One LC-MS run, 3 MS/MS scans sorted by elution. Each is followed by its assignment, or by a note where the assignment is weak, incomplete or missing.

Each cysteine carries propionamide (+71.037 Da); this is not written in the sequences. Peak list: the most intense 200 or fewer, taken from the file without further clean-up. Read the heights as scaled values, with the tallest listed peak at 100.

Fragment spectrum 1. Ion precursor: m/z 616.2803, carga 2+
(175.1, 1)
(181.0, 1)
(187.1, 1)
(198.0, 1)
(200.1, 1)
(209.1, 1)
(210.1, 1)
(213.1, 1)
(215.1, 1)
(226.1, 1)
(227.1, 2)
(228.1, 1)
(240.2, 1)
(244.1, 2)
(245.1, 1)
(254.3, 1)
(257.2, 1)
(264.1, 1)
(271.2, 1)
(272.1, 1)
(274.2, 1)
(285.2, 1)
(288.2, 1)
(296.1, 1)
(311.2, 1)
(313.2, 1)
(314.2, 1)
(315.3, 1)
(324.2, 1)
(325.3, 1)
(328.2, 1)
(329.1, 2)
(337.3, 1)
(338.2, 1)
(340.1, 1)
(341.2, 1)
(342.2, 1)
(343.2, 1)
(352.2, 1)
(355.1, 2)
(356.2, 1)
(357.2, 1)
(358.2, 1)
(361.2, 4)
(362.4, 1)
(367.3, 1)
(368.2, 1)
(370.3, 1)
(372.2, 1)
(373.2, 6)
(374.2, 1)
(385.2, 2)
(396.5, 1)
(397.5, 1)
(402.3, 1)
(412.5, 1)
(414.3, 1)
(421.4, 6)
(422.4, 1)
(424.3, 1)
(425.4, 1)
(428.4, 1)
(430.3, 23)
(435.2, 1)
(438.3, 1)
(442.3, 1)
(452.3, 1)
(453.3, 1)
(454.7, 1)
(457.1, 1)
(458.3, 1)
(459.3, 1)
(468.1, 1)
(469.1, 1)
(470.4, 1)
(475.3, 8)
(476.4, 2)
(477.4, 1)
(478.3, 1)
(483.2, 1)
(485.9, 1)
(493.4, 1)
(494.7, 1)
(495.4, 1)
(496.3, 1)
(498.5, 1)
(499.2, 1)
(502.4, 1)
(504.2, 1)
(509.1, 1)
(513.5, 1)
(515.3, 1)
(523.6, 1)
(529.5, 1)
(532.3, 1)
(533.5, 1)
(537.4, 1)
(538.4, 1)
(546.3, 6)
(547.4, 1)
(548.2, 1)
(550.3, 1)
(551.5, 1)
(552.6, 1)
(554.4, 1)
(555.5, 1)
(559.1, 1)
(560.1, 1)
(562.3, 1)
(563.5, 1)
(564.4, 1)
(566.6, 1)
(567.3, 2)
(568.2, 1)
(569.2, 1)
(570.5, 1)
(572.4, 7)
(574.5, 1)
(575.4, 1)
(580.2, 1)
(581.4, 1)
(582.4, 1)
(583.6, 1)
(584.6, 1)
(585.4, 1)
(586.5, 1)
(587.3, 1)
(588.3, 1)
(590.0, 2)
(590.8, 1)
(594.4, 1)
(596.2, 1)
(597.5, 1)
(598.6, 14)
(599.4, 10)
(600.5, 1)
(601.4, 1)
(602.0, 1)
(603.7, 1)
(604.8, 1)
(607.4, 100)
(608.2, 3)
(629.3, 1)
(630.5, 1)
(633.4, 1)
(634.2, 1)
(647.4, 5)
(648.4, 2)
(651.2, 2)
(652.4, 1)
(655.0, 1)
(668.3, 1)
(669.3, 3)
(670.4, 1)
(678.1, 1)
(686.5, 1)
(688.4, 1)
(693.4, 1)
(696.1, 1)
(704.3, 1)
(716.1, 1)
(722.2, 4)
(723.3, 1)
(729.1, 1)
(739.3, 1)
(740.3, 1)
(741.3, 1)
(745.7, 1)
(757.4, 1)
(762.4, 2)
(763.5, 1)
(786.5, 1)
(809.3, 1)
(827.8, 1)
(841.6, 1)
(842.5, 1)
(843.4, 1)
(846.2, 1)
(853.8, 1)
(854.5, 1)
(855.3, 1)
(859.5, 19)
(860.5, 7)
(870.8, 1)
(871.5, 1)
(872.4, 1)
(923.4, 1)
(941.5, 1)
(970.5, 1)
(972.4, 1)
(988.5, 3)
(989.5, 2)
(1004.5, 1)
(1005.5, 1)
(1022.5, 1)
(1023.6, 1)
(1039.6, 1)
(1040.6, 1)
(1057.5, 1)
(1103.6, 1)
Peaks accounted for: none made
Best hit: no confident match

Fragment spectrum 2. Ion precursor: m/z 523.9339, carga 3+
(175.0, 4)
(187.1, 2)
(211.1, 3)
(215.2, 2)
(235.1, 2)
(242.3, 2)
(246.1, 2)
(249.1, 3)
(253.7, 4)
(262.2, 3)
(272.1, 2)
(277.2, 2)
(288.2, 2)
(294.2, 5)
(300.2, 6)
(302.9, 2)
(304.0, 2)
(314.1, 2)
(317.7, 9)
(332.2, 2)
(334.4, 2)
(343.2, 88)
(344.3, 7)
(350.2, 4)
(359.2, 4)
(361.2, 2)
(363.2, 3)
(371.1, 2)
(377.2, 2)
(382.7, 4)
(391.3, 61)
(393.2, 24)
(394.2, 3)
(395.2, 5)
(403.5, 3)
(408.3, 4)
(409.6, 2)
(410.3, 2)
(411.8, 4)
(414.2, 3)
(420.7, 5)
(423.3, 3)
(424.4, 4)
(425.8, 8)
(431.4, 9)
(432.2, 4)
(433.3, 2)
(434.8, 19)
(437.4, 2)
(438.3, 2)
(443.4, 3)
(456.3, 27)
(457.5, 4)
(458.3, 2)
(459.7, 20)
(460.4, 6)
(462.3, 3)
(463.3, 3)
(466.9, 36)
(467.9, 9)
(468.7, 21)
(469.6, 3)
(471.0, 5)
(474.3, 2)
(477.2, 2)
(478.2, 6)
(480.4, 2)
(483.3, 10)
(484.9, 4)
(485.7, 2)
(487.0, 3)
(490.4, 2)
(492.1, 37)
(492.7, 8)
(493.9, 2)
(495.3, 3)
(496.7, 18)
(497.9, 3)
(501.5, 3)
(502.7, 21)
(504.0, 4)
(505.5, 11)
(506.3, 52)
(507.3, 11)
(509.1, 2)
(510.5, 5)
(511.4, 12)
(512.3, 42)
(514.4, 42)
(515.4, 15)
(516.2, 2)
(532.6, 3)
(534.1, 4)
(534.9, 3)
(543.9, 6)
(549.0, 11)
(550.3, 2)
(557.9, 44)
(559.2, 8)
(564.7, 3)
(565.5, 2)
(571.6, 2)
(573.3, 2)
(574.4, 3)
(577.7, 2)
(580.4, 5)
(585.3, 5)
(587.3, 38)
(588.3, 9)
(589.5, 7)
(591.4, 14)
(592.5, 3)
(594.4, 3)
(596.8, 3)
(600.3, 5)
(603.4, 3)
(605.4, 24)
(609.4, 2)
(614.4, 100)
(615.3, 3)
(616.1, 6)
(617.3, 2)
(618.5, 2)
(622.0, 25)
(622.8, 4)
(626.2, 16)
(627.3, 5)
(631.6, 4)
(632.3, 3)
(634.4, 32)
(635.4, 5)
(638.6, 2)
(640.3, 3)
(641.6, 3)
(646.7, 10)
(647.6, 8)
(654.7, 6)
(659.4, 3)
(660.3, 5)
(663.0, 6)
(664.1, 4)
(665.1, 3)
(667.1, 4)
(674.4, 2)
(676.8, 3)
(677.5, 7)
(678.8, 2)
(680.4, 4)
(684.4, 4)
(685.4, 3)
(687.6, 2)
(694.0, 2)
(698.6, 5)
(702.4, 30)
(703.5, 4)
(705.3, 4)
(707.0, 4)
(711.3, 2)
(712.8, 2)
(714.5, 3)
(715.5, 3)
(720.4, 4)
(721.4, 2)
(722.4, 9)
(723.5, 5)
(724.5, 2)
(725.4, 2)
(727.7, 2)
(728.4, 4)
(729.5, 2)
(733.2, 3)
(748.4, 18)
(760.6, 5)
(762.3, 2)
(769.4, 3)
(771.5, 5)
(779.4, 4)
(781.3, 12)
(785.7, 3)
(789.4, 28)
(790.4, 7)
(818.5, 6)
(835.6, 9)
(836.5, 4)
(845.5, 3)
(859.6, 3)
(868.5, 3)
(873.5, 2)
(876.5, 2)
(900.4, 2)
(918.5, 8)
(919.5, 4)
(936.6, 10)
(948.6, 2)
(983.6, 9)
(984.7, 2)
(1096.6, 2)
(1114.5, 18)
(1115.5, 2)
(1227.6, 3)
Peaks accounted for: none made
Best hit: none found

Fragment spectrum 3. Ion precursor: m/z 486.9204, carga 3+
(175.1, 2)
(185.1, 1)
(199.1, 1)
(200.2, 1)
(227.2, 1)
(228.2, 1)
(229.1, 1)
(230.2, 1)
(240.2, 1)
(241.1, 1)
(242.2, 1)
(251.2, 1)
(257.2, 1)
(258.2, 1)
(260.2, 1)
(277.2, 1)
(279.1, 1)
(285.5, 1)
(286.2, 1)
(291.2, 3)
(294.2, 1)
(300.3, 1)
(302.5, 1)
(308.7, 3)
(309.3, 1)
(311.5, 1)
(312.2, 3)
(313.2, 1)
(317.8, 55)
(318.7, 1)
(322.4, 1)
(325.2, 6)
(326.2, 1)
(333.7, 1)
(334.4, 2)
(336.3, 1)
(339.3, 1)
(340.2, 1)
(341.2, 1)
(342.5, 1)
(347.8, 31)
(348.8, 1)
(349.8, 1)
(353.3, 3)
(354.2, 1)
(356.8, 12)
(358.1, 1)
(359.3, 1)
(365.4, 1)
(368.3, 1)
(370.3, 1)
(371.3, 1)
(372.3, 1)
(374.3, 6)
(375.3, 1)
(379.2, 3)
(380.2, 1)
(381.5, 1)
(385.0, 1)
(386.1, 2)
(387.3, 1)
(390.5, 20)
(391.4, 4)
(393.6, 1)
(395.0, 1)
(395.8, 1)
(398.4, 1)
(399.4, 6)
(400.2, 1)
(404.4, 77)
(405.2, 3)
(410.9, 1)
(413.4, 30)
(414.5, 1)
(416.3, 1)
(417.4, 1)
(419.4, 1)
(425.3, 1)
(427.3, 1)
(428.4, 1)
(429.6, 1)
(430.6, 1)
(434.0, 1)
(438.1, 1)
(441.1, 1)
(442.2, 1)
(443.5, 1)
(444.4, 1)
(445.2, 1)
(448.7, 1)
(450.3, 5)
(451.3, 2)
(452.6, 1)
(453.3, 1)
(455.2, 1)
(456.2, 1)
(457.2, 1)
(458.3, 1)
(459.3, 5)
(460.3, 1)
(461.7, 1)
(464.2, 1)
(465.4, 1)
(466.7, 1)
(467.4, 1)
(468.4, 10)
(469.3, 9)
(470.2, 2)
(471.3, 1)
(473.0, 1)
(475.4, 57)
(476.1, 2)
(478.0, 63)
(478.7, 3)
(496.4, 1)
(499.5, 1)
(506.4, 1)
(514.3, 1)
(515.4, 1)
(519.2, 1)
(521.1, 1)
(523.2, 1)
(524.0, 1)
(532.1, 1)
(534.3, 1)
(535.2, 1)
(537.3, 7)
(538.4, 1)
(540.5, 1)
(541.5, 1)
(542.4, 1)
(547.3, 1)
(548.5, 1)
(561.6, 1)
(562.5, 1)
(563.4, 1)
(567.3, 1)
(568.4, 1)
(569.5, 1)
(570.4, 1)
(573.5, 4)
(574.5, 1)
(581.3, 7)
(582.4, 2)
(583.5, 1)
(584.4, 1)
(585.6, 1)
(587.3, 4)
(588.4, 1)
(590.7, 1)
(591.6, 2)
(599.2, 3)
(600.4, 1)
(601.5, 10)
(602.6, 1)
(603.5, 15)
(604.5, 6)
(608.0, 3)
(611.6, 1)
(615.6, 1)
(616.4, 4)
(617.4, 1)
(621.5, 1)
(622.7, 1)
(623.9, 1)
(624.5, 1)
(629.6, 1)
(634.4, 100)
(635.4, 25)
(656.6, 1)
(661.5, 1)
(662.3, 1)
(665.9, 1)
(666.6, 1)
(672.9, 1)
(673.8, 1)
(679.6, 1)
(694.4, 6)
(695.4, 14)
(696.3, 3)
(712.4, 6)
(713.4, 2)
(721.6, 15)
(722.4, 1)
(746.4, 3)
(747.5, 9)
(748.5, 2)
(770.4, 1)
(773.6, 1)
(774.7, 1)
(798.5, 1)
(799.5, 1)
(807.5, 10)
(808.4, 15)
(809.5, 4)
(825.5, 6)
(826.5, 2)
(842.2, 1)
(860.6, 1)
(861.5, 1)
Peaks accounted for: none made
Best hit: no confident match

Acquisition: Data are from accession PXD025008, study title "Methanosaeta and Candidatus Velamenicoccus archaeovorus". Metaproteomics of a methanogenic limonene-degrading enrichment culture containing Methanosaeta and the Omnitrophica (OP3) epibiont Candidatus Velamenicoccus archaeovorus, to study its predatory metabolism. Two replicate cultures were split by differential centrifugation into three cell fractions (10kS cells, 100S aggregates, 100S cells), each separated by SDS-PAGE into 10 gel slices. Sample conditions: run type: fraction series; organism: Methanosaeta and Candidatus Velamenicoccus archaeovorus (enrichment culture); material: cells; medium: methanogenic medium with limonene as carbon source; extract: 10 000 S pellet (10kS cells); fraction: gel slice 04. Proteins were digested with trypsin. Spectra were acquired by CID fragmentation; the instrument was LTQ Orbitrap Velos. The fragment scans are low resolution (about ±0.5 m/z).